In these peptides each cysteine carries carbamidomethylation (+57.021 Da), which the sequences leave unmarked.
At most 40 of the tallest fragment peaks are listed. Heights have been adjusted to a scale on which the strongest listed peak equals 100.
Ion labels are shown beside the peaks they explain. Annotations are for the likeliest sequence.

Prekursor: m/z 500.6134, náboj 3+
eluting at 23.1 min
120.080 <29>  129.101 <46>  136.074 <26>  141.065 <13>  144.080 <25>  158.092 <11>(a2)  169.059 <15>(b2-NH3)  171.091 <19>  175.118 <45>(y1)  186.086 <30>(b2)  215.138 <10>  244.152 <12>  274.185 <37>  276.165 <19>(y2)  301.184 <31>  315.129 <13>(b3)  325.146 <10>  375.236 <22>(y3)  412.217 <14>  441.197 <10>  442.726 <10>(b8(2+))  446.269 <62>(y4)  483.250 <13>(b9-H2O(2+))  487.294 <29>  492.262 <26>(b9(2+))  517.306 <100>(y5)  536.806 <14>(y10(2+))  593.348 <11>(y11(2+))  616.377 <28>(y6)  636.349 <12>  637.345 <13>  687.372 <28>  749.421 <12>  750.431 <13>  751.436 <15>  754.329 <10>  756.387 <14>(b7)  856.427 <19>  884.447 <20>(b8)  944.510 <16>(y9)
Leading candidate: ANELKAEQVAAVTR (fairly confident)
Mods: none
Formula: C63H110N20O22
Calculated mass: 1498.8104 Da
Bonds covered: 11 of 13
Observed mass: 1498.818 Da
Residues whose order the peaks leave open: A1-N2, A6-E7

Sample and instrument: The material is from Caenorhabditis elegans. Sample details: material: embryos; treatment: heat stress (26 °C); extract: GFP-Trap immunoprecipitation. Digestion enzyme: trypsin. Recorded with HCD fragmentation (instrument: Orbitrap Exploris 480).